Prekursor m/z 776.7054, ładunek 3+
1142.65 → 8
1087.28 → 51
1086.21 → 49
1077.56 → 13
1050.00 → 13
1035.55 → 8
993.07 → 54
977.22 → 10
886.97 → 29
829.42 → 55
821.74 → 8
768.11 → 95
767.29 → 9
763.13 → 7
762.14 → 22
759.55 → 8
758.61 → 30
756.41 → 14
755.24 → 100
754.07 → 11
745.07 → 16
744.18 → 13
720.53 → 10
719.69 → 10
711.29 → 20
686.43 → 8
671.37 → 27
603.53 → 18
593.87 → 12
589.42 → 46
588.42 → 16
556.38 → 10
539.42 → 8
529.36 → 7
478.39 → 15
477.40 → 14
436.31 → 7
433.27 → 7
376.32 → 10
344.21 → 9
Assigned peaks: no assignments
Shortlist: unidentified

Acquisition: Origin (species): Mus musculus. Sample conditions: strain: NIH3T3; material: cell lysate; extract: biotinylated 20(S)-hydroxycholesterol probe pulldown; method: TMT6plex labelling, real-time search. Digestion of the proteins employed trypsin. Precursor fragmentation: CID. MS2 resolution: low (0.5 m/z tolerance).